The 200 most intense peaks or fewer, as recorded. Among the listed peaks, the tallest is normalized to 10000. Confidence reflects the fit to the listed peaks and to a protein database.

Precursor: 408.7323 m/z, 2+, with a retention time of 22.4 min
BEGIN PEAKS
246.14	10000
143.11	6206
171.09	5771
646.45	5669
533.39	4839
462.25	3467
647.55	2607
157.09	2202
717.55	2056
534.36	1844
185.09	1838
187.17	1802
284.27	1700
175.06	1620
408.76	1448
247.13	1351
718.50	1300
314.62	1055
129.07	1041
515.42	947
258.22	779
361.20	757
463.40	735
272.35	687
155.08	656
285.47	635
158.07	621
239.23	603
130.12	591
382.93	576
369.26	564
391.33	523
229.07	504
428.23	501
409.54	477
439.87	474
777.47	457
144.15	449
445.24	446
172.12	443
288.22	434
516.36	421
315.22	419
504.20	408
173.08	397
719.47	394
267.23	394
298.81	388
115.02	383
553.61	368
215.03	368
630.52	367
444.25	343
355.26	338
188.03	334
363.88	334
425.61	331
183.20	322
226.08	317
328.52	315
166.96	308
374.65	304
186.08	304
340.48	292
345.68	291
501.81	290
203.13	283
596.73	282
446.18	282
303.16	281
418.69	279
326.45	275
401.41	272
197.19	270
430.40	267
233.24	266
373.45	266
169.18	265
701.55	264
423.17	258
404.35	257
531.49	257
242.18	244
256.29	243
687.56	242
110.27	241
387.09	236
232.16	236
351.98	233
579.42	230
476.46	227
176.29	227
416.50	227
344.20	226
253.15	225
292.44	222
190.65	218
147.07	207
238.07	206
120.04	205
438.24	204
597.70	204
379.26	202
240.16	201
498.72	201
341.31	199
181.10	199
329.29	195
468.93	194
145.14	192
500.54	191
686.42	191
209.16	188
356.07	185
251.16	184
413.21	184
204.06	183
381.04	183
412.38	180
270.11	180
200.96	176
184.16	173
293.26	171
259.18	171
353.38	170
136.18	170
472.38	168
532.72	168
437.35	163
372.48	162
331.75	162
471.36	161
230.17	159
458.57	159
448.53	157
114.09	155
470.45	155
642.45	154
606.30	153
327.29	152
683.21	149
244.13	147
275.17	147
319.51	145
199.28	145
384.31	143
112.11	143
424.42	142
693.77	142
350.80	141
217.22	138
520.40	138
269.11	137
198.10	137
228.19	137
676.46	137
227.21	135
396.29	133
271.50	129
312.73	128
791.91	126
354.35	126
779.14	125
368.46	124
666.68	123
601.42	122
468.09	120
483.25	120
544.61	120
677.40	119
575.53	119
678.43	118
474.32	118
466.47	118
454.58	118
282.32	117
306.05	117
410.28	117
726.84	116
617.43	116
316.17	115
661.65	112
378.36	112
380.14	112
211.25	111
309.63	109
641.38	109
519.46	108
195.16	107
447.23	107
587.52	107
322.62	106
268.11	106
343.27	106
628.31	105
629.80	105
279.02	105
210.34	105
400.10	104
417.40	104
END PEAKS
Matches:
  VALATDAR | very high, 99%
Chemical formula: C34H61N11O12
Calculated mass: 815.4501 Da
Error: -0.1 ppm
Share of listed intensity explained: 50%
Bond coverage: 7 of 7
Taxon: Methylorubrum extorquens
Measured neutral mass: 815.450 Da
Order taken from the database: none
Marked peaks: 246.14 y2; 143.11 a2; 171.09 b2; 646.45 y6; 533.39 y5; 462.25 y4; 647.55 y6 13C; 157.09 y1-H2O; 717.55 y7; 534.36 y5 13C; 284.27 b3; 175.06 y1; 515.42 y5-H2O; 361.20 y3; 463.40 y4 13C; 516.36 y5-H2O 13C; 355.26 b4; 256.29 a3; 438.24 b5-H2O

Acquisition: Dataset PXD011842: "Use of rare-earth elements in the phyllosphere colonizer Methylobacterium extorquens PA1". Sample organism: Methylorubrum extorquens PA1. The sample: strain: PA1; material: bacterial cells. The proteins had been digested by trypsin. The spectra come from Orbitrap Fusion, and fragmentation was by HCD. Fragment masses are of low resolution, good to about 0.5 m/z.